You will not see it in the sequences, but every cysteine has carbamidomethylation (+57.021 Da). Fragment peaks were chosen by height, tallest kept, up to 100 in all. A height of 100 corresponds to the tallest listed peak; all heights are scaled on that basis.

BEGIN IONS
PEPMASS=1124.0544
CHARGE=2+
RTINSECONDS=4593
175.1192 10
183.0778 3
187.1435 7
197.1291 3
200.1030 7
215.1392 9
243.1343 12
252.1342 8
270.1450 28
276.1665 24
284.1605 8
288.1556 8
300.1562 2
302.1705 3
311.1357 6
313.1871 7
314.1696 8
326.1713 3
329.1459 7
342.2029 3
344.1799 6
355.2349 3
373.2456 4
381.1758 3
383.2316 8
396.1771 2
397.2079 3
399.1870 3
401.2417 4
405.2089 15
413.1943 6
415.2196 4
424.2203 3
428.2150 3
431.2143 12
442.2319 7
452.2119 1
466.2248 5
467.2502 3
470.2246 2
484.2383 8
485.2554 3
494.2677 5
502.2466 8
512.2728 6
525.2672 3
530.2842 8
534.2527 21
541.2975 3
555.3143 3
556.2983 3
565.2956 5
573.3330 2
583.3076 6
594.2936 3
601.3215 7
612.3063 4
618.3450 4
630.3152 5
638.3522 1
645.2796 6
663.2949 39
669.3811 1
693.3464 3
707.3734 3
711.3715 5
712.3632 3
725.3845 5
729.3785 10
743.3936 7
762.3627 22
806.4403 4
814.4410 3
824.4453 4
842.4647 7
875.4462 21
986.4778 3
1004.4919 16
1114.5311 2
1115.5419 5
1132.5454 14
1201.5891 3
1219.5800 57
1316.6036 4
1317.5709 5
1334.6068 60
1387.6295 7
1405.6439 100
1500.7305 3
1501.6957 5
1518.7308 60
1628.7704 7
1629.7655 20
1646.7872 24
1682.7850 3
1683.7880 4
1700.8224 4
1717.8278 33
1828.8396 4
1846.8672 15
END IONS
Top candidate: VSTLEAQLADSQELVEEETR
Posterior probability: 99%
PTMs: none
Formula: C93H155N25O39
Monoisotopic mass: 2246.0914 Da
Precursor mass error: +1.3 ppm
Matched intensity: 84%
Bond coverage: 17 of 19
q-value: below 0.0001
From protein: Myosin motor domain-containing protein (DPMN_026642, A0A9D4RDQ0)
Fragment ions: y1 (175.1192), y2 (276.1665), y3 (405.2089), y4 (534.2527), y5 (663.2949), y6 (762.3627), y7 (875.4462), y8 (1004.4919), y9 (1132.5454), y10 (1219.5800), y11 (1334.6068), y12 (1405.6439), y13 (1518.7308), y14 (1646.7872), y15 (1717.8278), y16 (1846.8672), b3 (288.1556), b4 (401.2417), b5 (530.2842), b6 (601.3215), b7 (729.3785), b8 (842.4647), y5-H2O (645.2796), y8-H2O (986.4778), y9-H2O (1114.5311), y11-H2O (1316.6036), y11-NH3 (1317.5709), y12-H2O (1387.6295), y13-H2O (1500.7305), y13-NH3 (1501.6957), y14-H2O (1628.7704), y14-NH3 (1629.7655), b3-H2O (270.1450), b4-H2O (383.2316), b5-H2O (512.2728), b6-H2O (583.3076), b7-H2O (711.3715), b8-H2O (824.4453), a4 (373.2456), TL-CO internal (187.1435), TL-H2O internal (197.1291), AQ internal (200.1030), TL internal (215.1392), LE internal (243.1343), STL-H2O internal (284.1605), LAD internal (300.1562), STL internal (302.1705), EAQ-H2O internal (311.1357), AQL internal (313.1871), LEA internal (314.1696), TLE-H2O internal (326.1713), EAQ internal (329.1459), ELV internal (342.2029), TLE internal (344.1799), TLEA internal (415.2196), QLAD internal (428.2150), STLE internal (431.2143), LEAQ internal (442.2319)

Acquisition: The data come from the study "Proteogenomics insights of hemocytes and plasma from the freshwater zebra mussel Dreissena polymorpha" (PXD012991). The biological material was derived from Dreissena polymorpha. The peptides come from proteins digested with trypsin. Measured on Q Exactive.